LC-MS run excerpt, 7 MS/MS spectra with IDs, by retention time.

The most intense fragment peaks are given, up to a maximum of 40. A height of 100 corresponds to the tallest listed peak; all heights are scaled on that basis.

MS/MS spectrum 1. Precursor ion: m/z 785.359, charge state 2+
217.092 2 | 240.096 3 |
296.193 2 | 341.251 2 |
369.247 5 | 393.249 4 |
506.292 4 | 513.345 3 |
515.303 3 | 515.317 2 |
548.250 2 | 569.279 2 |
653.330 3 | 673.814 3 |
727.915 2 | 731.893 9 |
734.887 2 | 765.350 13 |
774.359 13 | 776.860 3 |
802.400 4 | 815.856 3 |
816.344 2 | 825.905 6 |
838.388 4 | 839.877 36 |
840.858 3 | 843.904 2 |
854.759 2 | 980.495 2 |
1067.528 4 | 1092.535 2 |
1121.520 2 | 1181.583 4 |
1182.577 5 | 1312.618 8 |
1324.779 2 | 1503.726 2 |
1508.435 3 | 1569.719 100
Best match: EQMNSDLEAEYIK
Posterior probability: 90%
Calculated monoisotopic mass: 1568.7028 Da; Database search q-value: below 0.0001; Species: Cuniculiplasma divulgatum; Neutral mass: 1568.703 Da; Order not shown by the fragments: E1-Q2, D6-K13
Fragment annotation: parent = 1569.719, y11 = 1312.618, y10 isotope = 1182.577, y10 = 1181.583, y9 = 1067.528, parent-NH3++ = 776.860, b2-H2O = 240.096, y8 = 980.495

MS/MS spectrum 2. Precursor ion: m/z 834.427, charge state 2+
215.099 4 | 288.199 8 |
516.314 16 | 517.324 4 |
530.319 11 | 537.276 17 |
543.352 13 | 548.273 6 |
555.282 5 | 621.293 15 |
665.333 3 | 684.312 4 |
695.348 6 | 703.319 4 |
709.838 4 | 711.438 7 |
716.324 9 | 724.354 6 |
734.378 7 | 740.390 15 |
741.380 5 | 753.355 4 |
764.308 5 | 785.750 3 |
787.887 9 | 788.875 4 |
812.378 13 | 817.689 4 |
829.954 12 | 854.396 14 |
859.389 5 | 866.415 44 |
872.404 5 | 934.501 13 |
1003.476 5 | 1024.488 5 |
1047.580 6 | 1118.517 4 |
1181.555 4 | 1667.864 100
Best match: IYTNEISIIGSTGGSR
Posterior probability: 90%
Calculated monoisotopic mass: 1666.8526 Da; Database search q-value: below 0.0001; Neutral mass: 1666.839 Da; Order not shown by the fragments: I1-E5, S7-I8, G10-R16
Fragment annotation: parent = 1667.864, b5 = 621.293, b8 = 934.501, b6 = 734.378, b9 = 1047.580

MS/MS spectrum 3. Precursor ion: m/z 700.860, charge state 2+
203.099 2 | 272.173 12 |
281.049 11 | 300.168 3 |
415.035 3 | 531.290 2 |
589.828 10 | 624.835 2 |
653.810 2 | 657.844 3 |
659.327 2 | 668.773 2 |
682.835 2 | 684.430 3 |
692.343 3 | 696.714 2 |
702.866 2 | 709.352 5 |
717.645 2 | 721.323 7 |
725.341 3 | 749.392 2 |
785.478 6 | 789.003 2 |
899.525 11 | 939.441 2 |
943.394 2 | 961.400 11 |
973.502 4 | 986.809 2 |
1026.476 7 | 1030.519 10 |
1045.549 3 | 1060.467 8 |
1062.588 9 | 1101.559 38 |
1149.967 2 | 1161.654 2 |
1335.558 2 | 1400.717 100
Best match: WIAGPSVEDAISR
Posterior probability: 90%
Calculated monoisotopic mass: 1399.7096 Da; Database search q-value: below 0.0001; Species: Cuniculiplasma divulgatum; Neutral mass: 1399.705 Da; Order not shown by the fragments: W1-I2, P5-A10, I11-R13
Fragment annotation: parent = 1400.717, y11 = 1101.559, a2 = 272.173, y10 = 1030.519, b10 = 1026.476, y9 = 973.502, b2 = 300.168, parent-NH3++ = 692.343

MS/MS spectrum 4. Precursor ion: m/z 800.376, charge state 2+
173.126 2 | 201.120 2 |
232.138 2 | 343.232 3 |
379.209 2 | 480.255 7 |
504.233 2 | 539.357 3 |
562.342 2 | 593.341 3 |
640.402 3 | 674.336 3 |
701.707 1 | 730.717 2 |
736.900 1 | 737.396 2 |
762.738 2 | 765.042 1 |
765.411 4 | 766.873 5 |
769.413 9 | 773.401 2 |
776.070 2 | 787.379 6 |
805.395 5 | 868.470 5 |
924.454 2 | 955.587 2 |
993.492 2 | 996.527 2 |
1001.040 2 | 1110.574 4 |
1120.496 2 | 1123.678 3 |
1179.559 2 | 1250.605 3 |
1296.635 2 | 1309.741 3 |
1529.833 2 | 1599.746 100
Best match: SDTGENQFQITFGR
Posterior probability: 90%
Calculated monoisotopic mass: 1598.7325 Da; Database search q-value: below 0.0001; Species: Cuniculiplasma divulgatum; Neutral mass: 1598.737 Da; Order not shown by the fragments: S1-T3, G4-E5, F8-Q9, G13-R14
Fragment annotation: parent = 1599.746, y4 = 480.255, y7 = 868.470, y9 = 1110.574, y5 = 593.341, y2 = 232.138, y8 = 996.527, y11 = 1296.635, b10 = 1120.496, y3 = 379.209

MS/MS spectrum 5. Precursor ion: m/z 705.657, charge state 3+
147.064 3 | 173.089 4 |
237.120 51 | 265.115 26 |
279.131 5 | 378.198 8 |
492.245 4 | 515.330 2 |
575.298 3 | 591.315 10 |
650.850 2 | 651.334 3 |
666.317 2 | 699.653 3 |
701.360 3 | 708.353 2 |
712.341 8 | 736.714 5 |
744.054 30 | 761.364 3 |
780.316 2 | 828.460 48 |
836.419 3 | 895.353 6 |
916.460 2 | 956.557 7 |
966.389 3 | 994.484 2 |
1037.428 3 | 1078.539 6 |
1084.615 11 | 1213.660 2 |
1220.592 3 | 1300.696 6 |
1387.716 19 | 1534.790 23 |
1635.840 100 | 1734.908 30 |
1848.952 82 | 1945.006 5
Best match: ILHDLDELEAADTEEMDR
Posterior probability: 90%
Calculated monoisotopic mass: 2113.9474 Da; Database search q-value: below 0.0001; Species: Cuniculiplasma divulgatum; Neutral mass: 2113.949 Da; Order not shown by the fragments: I1-E7, L8-E9, T13-R18
Fragment annotation: b9 = 1078.539, y7 = 895.353, b7 = 836.419, b10++ = 575.298, parent-H2O+++ = 699.653, y8 = 966.389, y9 = 1037.428, y6 = 780.316

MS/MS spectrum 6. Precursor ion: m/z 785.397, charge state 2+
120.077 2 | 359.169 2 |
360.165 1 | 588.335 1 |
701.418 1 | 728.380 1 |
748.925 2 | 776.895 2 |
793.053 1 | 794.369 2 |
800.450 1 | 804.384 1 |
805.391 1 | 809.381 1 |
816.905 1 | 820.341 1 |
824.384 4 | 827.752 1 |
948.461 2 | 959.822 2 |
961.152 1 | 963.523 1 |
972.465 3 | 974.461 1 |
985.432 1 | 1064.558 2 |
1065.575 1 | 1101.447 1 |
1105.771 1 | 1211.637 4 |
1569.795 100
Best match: NPFFTDFIVDAGVK
Posterior probability: 90%
Calculated monoisotopic mass: 1568.7875 Da; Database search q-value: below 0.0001; Species: Cuniculiplasma divulgatum; Neutral mass: 1568.779 Da; Order not shown by the fragments: P2-F3, D6-F7, V9-K14
Fragment annotation: parent = 1569.795, y11 = 1211.637, b3 = 359.169, y10 = 1064.558, parent-NH3++ = 776.895, y6 = 588.335, y13++ = 728.380, y9 = 963.523, y7 = 701.418

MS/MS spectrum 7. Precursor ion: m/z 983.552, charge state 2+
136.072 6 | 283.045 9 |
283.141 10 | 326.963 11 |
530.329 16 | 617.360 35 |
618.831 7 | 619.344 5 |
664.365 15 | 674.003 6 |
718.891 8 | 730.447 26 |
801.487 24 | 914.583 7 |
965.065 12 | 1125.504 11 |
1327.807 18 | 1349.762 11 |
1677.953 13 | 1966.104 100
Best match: YFNTLGAALTLAISGVNIK
Posterior probability: 90%
Calculated monoisotopic mass: 1965.0935 Da; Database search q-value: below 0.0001; Species: Cuniculiplasma divulgatum; Neutral mass: 1965.089 Da; Order not shown by the fragments: Y1-L5, G6-T10, G15-K19
Fragment annotation: parent = 1966.104, y6 = 617.360, y7 = 730.447, y8 = 801.487, y14 = 1327.807, y5 = 530.329, b13 = 1349.762, a2 = 283.141, y9 = 914.583

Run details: Biological source: Cuniculiplasma divulgatum. The study asks how the acidophilic archaeon Cuniculiplasma divulgatum responds to a short cold shock. Triplicate exponential cultures grown at 37 °C were split; one half was placed at 0 °C for 3 h while the other half stayed at 37 °C, and intracellular proteomes were compared by label-free quantification. Experimental condition: strain: S5 (JCM 30642T); material: cells; medium: modified DSMZ medium 88. The enzyme used for digestion was trypsin.